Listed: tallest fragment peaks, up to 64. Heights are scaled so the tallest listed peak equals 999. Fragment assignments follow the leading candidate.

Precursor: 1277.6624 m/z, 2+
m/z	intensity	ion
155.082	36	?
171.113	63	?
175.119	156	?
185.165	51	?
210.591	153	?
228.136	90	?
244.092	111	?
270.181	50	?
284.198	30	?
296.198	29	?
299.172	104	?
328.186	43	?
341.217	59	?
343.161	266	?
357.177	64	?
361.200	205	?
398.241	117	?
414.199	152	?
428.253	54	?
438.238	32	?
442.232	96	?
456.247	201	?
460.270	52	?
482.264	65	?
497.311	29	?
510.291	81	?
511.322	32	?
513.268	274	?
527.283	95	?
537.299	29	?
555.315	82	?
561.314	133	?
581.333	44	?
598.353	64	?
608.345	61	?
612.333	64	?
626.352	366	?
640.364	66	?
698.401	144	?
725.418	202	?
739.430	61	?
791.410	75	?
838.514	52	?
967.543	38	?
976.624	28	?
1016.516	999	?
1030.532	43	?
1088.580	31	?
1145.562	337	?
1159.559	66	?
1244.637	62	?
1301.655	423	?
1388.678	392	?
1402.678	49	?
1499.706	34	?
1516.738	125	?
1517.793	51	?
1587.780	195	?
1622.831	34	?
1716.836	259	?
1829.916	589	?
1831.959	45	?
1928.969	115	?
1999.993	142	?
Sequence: unassigned

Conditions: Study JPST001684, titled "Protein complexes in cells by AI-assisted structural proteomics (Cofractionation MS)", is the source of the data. Organism(s): Bacillus subtilis subsp. subtilis str. 168. Conditions of this sample: strain: 168. The protein sample was treated with trypsin for digestion. Recorded on Q Exactive.